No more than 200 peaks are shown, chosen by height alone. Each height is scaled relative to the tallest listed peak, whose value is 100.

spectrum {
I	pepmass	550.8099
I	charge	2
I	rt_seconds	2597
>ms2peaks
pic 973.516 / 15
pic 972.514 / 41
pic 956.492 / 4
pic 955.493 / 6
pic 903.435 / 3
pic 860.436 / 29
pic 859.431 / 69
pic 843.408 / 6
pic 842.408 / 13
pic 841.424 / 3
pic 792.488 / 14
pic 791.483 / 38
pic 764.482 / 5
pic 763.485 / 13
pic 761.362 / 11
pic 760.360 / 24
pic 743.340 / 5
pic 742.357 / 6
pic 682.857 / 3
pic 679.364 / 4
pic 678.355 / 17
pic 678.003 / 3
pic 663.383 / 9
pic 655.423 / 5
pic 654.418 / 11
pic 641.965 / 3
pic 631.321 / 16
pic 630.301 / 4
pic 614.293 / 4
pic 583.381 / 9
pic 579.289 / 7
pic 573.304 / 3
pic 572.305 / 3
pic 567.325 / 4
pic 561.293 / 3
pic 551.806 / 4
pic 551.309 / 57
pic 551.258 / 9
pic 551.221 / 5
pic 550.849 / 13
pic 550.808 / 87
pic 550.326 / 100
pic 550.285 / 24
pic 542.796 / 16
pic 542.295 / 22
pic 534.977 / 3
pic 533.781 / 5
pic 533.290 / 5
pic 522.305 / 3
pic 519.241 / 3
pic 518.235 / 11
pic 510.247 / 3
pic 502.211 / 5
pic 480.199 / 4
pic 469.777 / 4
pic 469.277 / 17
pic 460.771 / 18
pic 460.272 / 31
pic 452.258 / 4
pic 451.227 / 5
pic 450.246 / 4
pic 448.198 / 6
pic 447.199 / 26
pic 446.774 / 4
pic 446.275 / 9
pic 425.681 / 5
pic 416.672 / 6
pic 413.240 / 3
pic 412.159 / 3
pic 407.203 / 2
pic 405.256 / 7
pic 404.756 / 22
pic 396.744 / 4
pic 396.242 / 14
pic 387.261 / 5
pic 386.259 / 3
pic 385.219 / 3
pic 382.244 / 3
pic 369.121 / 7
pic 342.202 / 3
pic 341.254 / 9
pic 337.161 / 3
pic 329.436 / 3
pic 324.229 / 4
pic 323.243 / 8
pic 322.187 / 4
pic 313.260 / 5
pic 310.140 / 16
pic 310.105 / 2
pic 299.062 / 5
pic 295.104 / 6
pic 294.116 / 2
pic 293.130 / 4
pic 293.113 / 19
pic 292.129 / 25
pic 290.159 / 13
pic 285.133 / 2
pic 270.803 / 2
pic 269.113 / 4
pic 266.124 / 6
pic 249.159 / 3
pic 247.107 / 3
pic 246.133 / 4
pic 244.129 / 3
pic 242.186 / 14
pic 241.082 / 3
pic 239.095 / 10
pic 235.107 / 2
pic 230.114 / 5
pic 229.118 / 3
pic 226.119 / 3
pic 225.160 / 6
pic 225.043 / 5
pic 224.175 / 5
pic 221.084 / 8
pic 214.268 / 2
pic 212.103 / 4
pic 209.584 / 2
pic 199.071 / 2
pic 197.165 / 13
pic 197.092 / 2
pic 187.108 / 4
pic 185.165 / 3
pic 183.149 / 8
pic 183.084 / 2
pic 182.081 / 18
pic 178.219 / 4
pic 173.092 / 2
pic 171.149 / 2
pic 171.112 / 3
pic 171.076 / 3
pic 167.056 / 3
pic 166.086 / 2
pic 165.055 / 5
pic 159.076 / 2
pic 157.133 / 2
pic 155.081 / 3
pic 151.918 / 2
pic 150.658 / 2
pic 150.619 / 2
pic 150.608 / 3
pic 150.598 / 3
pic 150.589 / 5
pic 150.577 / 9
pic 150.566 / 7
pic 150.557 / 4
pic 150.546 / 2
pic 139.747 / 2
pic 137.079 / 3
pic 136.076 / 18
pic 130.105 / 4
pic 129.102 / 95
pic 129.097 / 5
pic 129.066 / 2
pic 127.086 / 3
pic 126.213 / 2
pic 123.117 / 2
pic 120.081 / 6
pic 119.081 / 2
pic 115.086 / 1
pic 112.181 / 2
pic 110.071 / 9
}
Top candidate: KLVELAHQY (99%)
Mods: none
Molecular formula: C51H81N13O14
Theoretical neutral mass: 1099.6026 Da
Mass error: +2.4 ppm
Explained intensity: 52%
Protein: Apolipoprotein B-100 (APOB, P04114)
Precursor neutral mass: 1099.605 Da
Order not shown by the fragments: none
Peak identities: [(110.071, "immonium H"), (136.076, "immonium Y"), (137.079, "immonium Y iso1"), (182.081, "y1"), (183.084, "y1 iso1"), (224.175, "b2-H2O"), (225.160, "b2-NH3"), (229.118, "internal-VE"), (242.186, "b2"), (266.124, "internal-HQ"), (292.129, "y2-H2O"), (293.113, "y2-NH3"), (293.130, "y2-H2O iso1"), (294.116, "y2-NH3 iso1"), (310.140, "y2"), (313.260, "a3"), (322.187, "internal-LAH"), (323.243, "b3-H2O"), (324.229, "b3-NH3"), (337.161, "internal-AHQ"), (341.254, "b3"), (342.202, "internal-LVE"), (396.242, "b7^2"), (396.744, "b7^2 iso1"), (413.240, "internal-VELA"), (447.199, "y3"), (448.198, "y3 iso1"), (450.246, "internal-LAHQ"), (451.227, "internal-ELAH"), (460.272, "b8^2"), (460.771, "b8^2 iso1"), (518.235, "y4"), (519.241, "y4 iso1"), (542.295, "precursor-NH3^2"), (542.796, "precursor-NH3^2 iso1"), (550.808, "precursor^2"), (583.381, "b5"), (614.293, "y5-NH3"), (631.321, "y5"), (654.418, "b6"), (655.423, "b6 iso1"), (742.357, "y6-H2O"), (743.340, "y6-NH3"), (760.360, "y6"), (761.362, "y6 iso1"), (763.485, "a7"), (764.482, "a7 iso1"), (791.483, "b7"), (792.488, "b7 iso1"), (841.424, "y7-H2O"), (842.408, "y7-NH3"), (843.408, "y7-NH3 iso1"), (859.431, "y7"), (860.436, "y7 iso1"), (955.493, "y8-NH3"), (956.492, "y8-NH3 iso1"), (972.514, "y8"), (973.516, "y8 iso1")]

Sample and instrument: The sample comes from Homo sapiens. Conditions of this sample: extract: HLA-I bound peptides (immunoprecipitation). Enzyme: none (no digestion step). For these measurements the instrument was Orbitrap Fusion Lumos and fragmentation was done by HCD.